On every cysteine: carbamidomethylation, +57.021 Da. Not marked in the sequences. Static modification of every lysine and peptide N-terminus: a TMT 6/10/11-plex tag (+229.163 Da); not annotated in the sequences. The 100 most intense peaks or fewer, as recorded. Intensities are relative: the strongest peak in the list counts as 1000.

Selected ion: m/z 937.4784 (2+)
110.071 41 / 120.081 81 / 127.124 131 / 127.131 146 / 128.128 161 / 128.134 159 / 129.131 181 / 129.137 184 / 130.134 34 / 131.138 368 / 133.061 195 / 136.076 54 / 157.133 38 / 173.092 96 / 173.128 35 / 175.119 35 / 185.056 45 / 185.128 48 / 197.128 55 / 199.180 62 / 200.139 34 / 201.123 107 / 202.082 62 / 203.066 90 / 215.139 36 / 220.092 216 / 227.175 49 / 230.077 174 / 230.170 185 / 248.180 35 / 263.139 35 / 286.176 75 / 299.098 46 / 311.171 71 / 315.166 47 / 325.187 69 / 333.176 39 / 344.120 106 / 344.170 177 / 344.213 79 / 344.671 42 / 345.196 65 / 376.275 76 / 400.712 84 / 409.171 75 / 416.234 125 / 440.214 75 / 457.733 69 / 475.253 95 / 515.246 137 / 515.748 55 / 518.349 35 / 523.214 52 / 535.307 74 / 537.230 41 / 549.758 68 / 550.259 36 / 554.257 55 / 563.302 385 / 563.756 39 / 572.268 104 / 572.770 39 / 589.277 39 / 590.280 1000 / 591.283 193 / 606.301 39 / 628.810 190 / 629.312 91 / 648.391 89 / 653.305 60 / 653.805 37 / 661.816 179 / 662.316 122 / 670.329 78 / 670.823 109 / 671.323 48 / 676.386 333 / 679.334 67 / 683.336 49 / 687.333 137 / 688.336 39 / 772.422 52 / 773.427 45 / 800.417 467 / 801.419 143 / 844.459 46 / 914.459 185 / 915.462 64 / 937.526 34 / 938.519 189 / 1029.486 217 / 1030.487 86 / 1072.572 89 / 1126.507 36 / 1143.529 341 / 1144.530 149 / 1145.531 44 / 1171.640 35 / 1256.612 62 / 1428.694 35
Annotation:
133.06 → y(1) +N
220.09 → y(2) +S
333.18 → y(3) +L
344.21 → b(1) +N
475.25 → b(2) +M
590.28 → b(3) +D
687.33 → b(4) +P
800.42 → b(5) +L
914.46 → b(6) +N
1029.49 → b(7) +D
1143.53 → b(8) +N
1256.61 → b(9) +I
1428.69 → b(11) +TA
202.08 → y(2)-H2O
203.07 → y(2)-NH3
315.17 → y(3)-H2O
572.27 → b(3)-H2O
1126.51 → b(8)-NH3
772.42 → a(5)
286.18 → internal ITA
325.19 → internal PLN
344.12 → internal NDN
440.21 → internal DPLN
554.26 → internal PLNDN
230.17 → cleaved tag
127.12 → reporter ion
127.13 → reporter ion
128.13 → reporter ion
128.13 → reporter ion
129.13 → reporter ion
129.14 → reporter ion
130.13 → reporter ion
131.14 → reporter ion
591.28 → b(3)+i
688.34 → b(4)+i
773.43 → a(5)+i
801.42 → b(5)+i
915.46 → b(6)+i
1030.49 → b(7)+i
1144.53 → b(8)+i
1145.53 → b(8)+2i
Possible sequences: {"NMDPLNDNITALLSN": "very strong"}
Elemental formula: C76[13C]4H133N20[15N]O28S; Calculated monoisotopic mass: 1872.9454 Da; Mass error: -1.7 ppm; Share of listed intensity explained: 56%; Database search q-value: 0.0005; Source protein: Myosin, heavy chain 11a, smooth muscle (MYH11, A0A669CGZ8); Protein positions: 602-616; Neutral mass: 1872.942 Da; Residues whose order the peaks leave open: T10-A11

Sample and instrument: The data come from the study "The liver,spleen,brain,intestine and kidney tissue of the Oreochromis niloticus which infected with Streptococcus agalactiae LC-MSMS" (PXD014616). The sample originates from Oreochromis niloticus niloticus. Recorded for this sample: fraction: 10. For digestion, trypsin was used. Instrument = Q Exactive; fragmentation = HCD.